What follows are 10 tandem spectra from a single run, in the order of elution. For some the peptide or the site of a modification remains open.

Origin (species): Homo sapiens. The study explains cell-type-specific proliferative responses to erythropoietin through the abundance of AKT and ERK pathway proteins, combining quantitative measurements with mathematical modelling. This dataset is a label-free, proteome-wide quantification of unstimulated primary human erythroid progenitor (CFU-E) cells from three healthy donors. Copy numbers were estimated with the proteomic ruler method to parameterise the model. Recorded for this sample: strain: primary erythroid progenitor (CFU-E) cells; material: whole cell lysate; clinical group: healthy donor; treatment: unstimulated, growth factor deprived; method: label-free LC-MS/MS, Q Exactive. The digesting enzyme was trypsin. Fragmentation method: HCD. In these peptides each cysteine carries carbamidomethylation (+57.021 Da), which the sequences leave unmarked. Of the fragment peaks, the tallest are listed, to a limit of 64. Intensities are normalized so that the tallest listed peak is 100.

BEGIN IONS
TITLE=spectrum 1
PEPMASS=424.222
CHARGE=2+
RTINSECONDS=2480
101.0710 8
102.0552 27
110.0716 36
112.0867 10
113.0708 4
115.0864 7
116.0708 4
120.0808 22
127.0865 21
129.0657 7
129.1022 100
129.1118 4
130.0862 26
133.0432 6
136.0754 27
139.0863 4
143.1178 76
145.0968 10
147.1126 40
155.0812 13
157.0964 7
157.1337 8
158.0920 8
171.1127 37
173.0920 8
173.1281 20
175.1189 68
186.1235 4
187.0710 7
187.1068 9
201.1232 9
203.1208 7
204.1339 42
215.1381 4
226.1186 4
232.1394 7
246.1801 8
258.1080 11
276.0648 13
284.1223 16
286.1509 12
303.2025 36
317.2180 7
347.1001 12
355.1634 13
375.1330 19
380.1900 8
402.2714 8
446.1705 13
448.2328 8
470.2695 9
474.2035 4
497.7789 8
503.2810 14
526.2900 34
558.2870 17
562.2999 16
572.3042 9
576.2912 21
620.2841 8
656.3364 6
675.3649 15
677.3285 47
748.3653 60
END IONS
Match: VADCVVGK
Probability correct: 0.99
Modified residues: only the fixed ones
Annotation:
y1-H2O: 129.1022
a2: 143.1178
y7: 748.3653
y6: 677.3285
y2: 204.1339
y1: 147.1126
b2: 171.1127
y3: 303.2025
y1-NH3: 130.0862
internal DCV: 375.1330
y5: 562.2999
b4: 446.1705
internal ADC: 347.1001
y2-NH3: 187.1068
y4: 402.2714
C(cam) immonium: 133.0432
y2-H2O: 186.1235
internal DCVV: 474.2035

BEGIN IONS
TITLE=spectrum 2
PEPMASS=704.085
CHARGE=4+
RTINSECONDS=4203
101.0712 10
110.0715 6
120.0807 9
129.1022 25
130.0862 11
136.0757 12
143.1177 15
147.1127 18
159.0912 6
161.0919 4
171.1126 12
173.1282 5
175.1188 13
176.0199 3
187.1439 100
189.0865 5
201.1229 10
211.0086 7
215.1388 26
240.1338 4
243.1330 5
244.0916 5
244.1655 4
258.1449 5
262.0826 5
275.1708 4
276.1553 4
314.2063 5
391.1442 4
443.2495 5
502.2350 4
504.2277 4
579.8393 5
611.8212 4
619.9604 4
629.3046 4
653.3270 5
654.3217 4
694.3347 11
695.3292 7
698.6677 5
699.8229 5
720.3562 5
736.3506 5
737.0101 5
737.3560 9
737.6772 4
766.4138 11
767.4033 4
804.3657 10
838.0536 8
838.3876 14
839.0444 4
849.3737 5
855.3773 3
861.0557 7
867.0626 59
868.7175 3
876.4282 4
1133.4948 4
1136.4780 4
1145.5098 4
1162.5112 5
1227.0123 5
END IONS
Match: TLSTSDDVEDRENEKGRLEEAYEK
Probability correct: 0.90
Modified residues: none
Annotation:
a2: 187.1439
y22+++: 867.0626
b2: 215.1388
y1-H2O: 129.1022
y1: 147.1127
y21+++ isotope: 838.3876
Y immonium: 136.0757
y1-NH3: 130.0862
internal LS: 201.1229
y20+++: 804.3657
y21+++: 838.0536
internal LE: 243.1330
precursor-NH3++++: 699.8229
internal ST: 189.0865
y2-H2O: 258.1449
y18+++: 737.0101
internal EN: 244.0916
internal LS-CO: 173.1282
y17+++: 698.6677
y2: 276.1553
internal STSD: 391.1442
internal ST-CO: 161.0919
y10++: 611.8212

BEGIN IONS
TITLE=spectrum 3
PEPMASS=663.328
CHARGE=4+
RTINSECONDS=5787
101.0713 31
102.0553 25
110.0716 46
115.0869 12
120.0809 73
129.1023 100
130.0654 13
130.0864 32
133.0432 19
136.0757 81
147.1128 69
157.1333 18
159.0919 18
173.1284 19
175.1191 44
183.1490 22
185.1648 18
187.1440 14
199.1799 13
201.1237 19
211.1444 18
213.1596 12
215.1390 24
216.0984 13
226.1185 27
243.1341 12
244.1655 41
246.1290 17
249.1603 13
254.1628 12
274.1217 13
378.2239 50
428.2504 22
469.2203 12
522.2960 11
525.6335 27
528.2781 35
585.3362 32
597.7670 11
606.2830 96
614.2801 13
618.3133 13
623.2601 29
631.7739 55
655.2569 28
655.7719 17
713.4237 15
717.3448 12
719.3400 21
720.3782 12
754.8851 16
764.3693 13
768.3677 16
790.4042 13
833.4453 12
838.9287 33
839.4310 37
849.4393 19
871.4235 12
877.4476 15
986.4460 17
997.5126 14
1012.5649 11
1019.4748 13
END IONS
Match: KSECINQNPAASSNHWQIPELAR
Probability correct: 0.90
Modified residues: only the fixed ones
Annotation:
H immonium: 110.0716
y1: 175.1191
y15++ isotope: 839.4310
y15++: 838.9287
y5: 585.3362
Q immonium: 101.0713
E immonium: 102.0553
C(cam) immonium: 133.0432
W immonium: 159.0919
y13++: 754.8851
y14++: 790.4042
y8: 1012.5649

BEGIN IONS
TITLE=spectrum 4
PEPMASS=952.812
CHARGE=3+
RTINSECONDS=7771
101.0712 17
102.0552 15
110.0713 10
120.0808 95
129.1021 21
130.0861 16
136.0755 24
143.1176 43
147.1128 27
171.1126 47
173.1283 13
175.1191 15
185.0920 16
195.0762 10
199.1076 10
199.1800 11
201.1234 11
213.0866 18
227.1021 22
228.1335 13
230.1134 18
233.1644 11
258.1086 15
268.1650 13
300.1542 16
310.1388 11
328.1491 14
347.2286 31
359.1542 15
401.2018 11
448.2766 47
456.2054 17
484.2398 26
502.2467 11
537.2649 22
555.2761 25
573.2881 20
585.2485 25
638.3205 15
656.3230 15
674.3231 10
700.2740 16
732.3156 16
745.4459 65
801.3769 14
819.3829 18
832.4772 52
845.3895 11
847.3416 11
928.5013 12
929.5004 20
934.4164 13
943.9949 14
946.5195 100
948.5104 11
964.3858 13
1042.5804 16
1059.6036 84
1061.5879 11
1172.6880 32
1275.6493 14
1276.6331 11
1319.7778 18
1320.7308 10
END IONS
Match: GLETTATYDPETQEFILNSPTVTSIK selected as M+1
Probability correct: 0.85
Other contenders: GLETTATYDPETQ[Deamidated]EFILNSPTVTSIK (0.05)
A deamidated peptide is hard to tell from a heavier isotope of the unmodified one.
Modified residues: none
Annotation (first sequence):
y9: 946.5195
F immonium: 120.0808
y10: 1059.6036
y7: 745.4459
y8: 832.4772
b2: 171.1126
y4: 448.2766
a2: 143.1176
y11: 1172.6880
y3: 347.2286
y1: 147.1128
b5-H2O: 484.2398
b6-H2O: 555.2761
internal PETQE: 585.2485
Y immonium: 136.0755
internal PE: 227.1021
y1-H2O: 129.1021
b6: 573.2881
y9-NH3: 929.5004
internal TQ: 230.1134
internal DP: 213.0866
b8-H2O: 819.3829
Q immonium: 101.0712
internal PETQ: 456.2054
internal PETQEF: 732.3156
internal SP: 185.0920
y10-NH3: 1042.5804
b3: 300.1542
y1-NH3: 130.0861
internal QE: 258.1086
E immonium: 102.0552
b7-H2O: 656.3230
internal ETQ: 359.1542
y17-NH3++: 943.9949
internal PET: 328.1491
internal TV-CO: 173.1283
b9-H2O: 934.4164
internal LN: 228.1335
y9-H2O: 928.5013
b4: 401.2018
internal PET-H2O: 310.1388
b5: 502.2467
internal TV: 201.1234
internal PT: 199.1076

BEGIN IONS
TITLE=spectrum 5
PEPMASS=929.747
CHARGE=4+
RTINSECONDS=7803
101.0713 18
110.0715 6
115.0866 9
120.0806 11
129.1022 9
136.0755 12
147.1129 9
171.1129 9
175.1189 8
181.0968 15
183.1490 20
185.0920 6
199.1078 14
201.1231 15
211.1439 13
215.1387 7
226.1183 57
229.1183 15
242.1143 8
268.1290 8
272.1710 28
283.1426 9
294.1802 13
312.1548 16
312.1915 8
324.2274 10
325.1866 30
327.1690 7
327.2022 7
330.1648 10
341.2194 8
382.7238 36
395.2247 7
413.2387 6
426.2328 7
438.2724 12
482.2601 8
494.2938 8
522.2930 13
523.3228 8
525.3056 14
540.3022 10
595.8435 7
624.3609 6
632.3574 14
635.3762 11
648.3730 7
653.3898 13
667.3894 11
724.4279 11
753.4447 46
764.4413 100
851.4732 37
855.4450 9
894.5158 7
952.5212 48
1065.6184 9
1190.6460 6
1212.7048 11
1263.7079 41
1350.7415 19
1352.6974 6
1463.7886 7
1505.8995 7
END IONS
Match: EVTPILAQTQSSGPQTSTTPQVLSPTITSPPNALPR selected as M+1
Probability correct: 0.90
Modified residues: none
Annotation:
y7: 764.4413
internal PQ: 226.1183
y9: 952.5212
y12: 1263.7079
y8: 851.4732
y7++: 382.7238
internal PQV: 325.1866
y2: 272.1710
internal PI-CO: 183.1490
y13: 1350.7415
Q immonium: 101.0713
b3-H2O: 312.1548
a2: 201.1231
internal TP-H2O: 181.0968
b2: 229.1183
internal PQVLS: 525.3056
internal TP: 199.1078
y12++: 632.3574
internal TPI-H2O: 294.1802
b5-H2O: 522.2930
b6: 653.3898
internal PI: 211.1439
internal PQVL: 438.2724
y6: 667.3894
b6-H2O: 635.3762
b7: 724.4279
b3: 330.1648
internal PIL: 324.2274
b5: 540.3022
internal TP-CO: 171.1129
internal GPQ: 283.1426
internal TPI: 312.1915
y1: 175.1189
internal SGP: 242.1143
internal PILAQ: 523.3228
internal QVL: 341.2194
internal TI: 215.1387
internal PQT: 327.1690
internal TPQV: 426.2328
internal SP: 185.0920
internal PTIT: 413.2387

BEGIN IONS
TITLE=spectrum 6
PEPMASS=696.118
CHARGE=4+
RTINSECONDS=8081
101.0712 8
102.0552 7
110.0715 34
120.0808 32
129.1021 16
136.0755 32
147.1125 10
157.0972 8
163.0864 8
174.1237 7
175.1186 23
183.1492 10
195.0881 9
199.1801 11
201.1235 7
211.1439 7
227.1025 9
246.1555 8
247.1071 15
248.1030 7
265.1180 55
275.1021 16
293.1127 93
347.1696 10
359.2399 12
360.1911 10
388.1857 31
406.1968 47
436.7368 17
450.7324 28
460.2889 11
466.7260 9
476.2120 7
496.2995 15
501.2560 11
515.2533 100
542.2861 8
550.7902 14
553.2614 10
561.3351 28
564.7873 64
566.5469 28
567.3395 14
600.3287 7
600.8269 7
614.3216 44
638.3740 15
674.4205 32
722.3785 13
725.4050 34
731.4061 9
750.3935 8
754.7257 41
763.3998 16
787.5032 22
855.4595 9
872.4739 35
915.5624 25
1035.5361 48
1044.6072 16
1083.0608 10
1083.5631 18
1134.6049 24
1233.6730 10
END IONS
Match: EYLLPPETQPLHEVVYFSAAHALR selected as M+1
Probability correct: 0.90
Modified residues: none
Annotation:
b2: 293.1127
a2: 265.1180
y9: 1035.5361
b3: 406.1968
y20+++: 754.7257
y8: 872.4739
H immonium: 110.0715
y7: 725.4050
Y immonium: 136.0755
F immonium: 120.0808
b3-H2O: 388.1857
y10: 1134.6049
y1: 175.1186
y19++ isotope: 1083.5631
y8++: 436.7368
b2-H2O: 275.1021
y4: 496.2995
y6: 638.3740
y5: 567.3395
y19+++: 722.3785
y3: 359.2399
internal PPETQ: 553.2614
y11: 1233.6730
internal LP-CO: 183.1492
y19++: 1083.0608
internal PE: 227.1025
y15++: 855.4595
y13++: 750.3935
Q immonium: 101.0712
a1: 102.0552
internal LP: 211.1439

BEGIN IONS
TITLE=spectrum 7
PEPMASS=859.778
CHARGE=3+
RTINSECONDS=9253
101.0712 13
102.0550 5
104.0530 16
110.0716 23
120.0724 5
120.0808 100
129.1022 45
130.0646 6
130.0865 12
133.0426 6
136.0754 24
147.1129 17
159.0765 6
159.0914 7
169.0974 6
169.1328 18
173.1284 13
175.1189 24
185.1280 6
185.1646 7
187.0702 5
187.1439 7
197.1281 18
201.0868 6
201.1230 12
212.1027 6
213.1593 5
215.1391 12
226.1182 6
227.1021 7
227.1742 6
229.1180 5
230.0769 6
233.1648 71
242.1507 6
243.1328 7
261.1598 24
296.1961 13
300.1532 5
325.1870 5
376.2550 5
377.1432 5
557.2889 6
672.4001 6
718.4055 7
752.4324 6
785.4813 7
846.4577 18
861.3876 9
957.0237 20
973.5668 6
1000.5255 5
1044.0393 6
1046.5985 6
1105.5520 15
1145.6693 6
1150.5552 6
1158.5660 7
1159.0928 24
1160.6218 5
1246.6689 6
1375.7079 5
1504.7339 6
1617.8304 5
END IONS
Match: LFN[Deamidated]DSSPVVLEESWDALNAITKK
Probability correct: 0.95
Modified residues: deamidation on N3
Annotation:
F immonium: 120.0808
a2: 233.1648
y1-H2O: 129.1022
b2: 261.1598
y21++: 1159.0928
y17++: 957.0237
internal PV: 197.1281
internal PV-CO: 169.1328
y1: 147.1129
internal PVV: 296.1961
y1-NH3: 130.0865
internal IT: 215.1391
b8: 861.3876
internal IT-CO: 187.1439
internal VL-CO: 185.1646
internal LE: 243.1328
W immonium: 159.0914
y11: 1246.6689
y19++: 1044.0393
internal AL: 185.1280
y21-NH3++: 1150.5552
y9: 973.5668
internal DA-CO: 159.0765
internal VL: 213.1593
y12: 1375.7079
E immonium: 102.0550
internal DAL: 300.1532
y14: 1617.8304
internal DA: 187.0702
y3: 376.2550
y18++: 1000.5255

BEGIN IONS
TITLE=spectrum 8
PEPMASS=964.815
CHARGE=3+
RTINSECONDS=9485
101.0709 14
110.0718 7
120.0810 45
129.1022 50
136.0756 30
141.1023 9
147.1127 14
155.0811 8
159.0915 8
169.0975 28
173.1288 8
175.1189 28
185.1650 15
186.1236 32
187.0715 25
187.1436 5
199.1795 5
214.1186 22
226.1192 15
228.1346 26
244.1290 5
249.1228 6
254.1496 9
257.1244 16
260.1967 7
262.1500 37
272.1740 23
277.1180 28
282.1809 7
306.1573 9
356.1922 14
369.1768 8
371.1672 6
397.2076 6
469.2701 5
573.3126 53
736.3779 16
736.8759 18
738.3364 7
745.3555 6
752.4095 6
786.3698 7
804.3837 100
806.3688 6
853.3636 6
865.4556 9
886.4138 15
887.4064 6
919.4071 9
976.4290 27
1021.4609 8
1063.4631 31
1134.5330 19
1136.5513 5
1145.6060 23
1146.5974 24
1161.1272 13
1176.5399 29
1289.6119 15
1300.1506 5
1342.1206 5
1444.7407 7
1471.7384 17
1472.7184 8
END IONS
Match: FEINAYDPAIVQ[Deamidated]QLILSGDPSSGVDSR
Probability correct: 0.45
Other contenders: FEINAYDPAIVQQ[Deamidated]LILSGDPSSGVDSR (0.40); FEINAYDPAIVQQLILSGDPSSGVDSR selected as M+1 (0.10)
Annotation (first sequence):
y8: 804.3837
F immonium: 120.0810
y2: 262.1500
y11: 1063.4631
Y immonium: 136.0756
y12: 1176.5399
internal PA: 169.0975
y1: 175.1189
b2: 277.1180
y10: 976.4290
internal IN: 228.1346
b10: 1134.5330
internal SGV-H2O: 226.1192
y13: 1289.6119
Q immonium: 101.0709
y9: 919.4071
internal PA-CO: 141.1023
b13-H2O: 1472.7184
b9: 1021.4609
b6: 738.3364
internal PAI: 282.1809
y8-H2O: 786.3698
a2: 249.1228
b7: 853.3636
internal DPAI: 397.2076
internal SGV: 244.1290
y25-NH3++: 1300.1506

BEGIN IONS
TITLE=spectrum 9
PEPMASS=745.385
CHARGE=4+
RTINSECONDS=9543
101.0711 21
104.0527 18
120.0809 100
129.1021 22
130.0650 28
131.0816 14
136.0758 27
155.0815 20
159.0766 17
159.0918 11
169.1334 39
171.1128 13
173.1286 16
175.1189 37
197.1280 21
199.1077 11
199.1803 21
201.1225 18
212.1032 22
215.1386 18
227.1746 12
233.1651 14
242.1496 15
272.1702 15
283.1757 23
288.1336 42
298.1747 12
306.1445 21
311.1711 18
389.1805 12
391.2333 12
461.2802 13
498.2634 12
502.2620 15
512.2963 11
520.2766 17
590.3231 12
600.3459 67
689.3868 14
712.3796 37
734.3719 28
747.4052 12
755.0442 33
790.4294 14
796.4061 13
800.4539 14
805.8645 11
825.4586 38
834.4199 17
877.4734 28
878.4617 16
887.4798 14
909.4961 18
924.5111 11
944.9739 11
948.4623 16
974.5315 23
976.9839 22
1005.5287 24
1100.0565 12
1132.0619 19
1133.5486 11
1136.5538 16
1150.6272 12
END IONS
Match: ASFITPVPGGVGPMTVAM[Oxidation]LMQSTVESAKR
Probability correct: 0.80
Other contenders: ASFITPVPGGVGPMTVAMLM[Oxidation]QSTVESAKR (0.20)
Localization is not certain.
Annotation (first sequence):
F immonium: 120.0809
b3-H2O: 288.1336
internal PV-CO: 169.1334
y1: 175.1189
y22+++: 755.0442
y13++: 734.3719
y8: 877.4734
y9: 1005.5287
internal PGG: 212.1032
y18++: 976.9839
internal PV: 197.1280
b3: 306.1445
Q immonium: 101.0711
internal PG: 155.0815
y22++: 1132.0619
b10-H2O: 909.4961
internal VPGG: 311.1711
M immonium: 104.0527
internal TV: 201.1225
internal IT: 215.1386
b5: 520.2766
y15++: 834.4199
b2: 159.0766
y10: 1136.5538
internal TV-CO: 173.1286
y17++: 948.4623
b5-H2O: 502.2620
a2: 131.0816
y7: 790.4294
y6: 689.3868
internal VA: 171.1128
y4: 461.2802
y5: 590.3231
y22-CH4SO++: 1100.0565
internal TPV: 298.1747
internal TP: 199.1077

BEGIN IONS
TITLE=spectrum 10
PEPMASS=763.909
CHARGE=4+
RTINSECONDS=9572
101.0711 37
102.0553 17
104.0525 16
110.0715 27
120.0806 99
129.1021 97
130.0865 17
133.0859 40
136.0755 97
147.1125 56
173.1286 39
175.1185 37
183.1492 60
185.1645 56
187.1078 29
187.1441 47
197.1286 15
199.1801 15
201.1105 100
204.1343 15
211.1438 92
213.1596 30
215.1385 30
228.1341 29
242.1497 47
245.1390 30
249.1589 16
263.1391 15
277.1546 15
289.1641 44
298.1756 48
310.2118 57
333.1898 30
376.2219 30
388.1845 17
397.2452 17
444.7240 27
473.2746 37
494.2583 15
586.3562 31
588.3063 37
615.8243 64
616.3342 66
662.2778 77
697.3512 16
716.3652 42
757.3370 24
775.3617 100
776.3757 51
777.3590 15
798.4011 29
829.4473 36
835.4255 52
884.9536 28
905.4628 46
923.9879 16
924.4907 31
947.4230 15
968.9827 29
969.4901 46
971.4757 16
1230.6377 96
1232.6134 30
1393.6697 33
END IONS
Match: IM[Oxidation]DATNILVSPLVYLYPDIPKEEAFGK
Probability correct: 0.90
Modified residues: oxidation on M2
Annotation:
b7: 775.3617
F immonium: 120.0806
Y immonium: 136.0755
y1-H2O: 129.1021
y11: 1230.6377
b6: 662.2778
y11++: 615.8243
internal PLV: 310.2118
y1: 147.1125
y14++: 835.4255
internal SPL: 298.1756
y8: 905.4628
b9-H2O: 969.4901
internal PLVY: 473.2746
internal PLVYL: 586.3562
internal LVY: 376.2219
y3-H2O: 333.1898
y2-NH3: 187.1078
y15++: 884.9536
y8-NH3++: 444.7240
E immonium: 102.0553
internal LVSP: 397.2452
y1-NH3: 130.0865
y12++: 697.3512
M immonium: 104.0525
y2: 204.1343
b2-CH4SO: 197.1286